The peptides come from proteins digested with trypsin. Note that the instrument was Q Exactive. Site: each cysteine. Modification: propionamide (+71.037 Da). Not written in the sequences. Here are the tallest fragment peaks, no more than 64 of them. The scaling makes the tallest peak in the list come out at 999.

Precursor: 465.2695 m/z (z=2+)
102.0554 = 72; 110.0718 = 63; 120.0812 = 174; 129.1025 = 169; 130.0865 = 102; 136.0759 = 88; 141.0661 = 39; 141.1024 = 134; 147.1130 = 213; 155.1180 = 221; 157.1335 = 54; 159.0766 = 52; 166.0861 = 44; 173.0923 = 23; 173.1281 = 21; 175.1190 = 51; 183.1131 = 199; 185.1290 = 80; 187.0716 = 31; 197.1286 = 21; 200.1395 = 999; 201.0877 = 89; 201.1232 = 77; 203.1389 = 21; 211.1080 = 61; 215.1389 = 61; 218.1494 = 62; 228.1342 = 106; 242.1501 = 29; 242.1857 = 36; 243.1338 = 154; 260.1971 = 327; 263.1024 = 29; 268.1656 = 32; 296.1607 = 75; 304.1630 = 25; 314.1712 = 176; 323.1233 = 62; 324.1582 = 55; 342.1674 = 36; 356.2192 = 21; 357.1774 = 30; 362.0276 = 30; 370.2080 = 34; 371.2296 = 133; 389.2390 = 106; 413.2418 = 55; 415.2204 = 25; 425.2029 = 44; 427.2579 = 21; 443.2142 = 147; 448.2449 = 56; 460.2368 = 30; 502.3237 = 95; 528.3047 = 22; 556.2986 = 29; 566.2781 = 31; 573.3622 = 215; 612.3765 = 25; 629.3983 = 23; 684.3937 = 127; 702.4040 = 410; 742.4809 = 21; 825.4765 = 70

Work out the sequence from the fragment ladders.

For the precursor at m/z 465.2695 in charge state 2+, the neutral mass is 928.524 Da.

From a start of water plus a proton (19.018), the y ions read from the C-terminal end:
y1 147.1130: +128.0952 = K
y2 260.1971: +113.0841 = L/I
y3 389.2390: +129.0419 = E
y4 502.3237: +113.0847 = L/I
y5 573.3622: +71.0385 = A
y6 702.4040: +129.0418 = E
MH+ exceeds the last y ion by 227.13, corresponding to a gap that fits A + R, or L/I + N, or Q + V (order open)

Starting from a proton (1.007), the b series reads from the N-terminus:
b2 228.1342: +227.1269 = a gap that fits A + R, or L/I + N, or Q + V (order open)
b3 357.1774: +129.0432 = E

So far the sequence reads {227.1269}EALELK, with masses in place of the unread parts. L stands for leucine or isoleucine, which have the same mass.

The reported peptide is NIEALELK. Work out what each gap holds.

The gap of 227.1269 is NI, calculated 227.127.
Its calculated mass is 928.523 Da, and the precursor gives 928.524.

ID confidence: 99%
Labelled peaks:
mz,ion
147.1130,y1
260.1971,y2
389.2390,y3
502.3237,y4
573.3622,y5
702.4040,y6
228.1342,b2
357.1774,b3
129.1025,y1-H2O
130.0865,y1-NH3
242.1857,y2-H2O
371.2296,y3-H2O
684.3937,y6-H2O
211.1080,b2-NH3
200.1395,a2
157.1335,int AL-CO
173.0923,int EA-CO
185.1290,int AL
201.0877,int EA
215.1389,int IE-CO
243.1338,int IE
296.1607,int IEA-H2O
314.1712,int IEA
356.2192,int LEL
427.2579,int IEAL
443.2142,int EALE
102.0554,imm E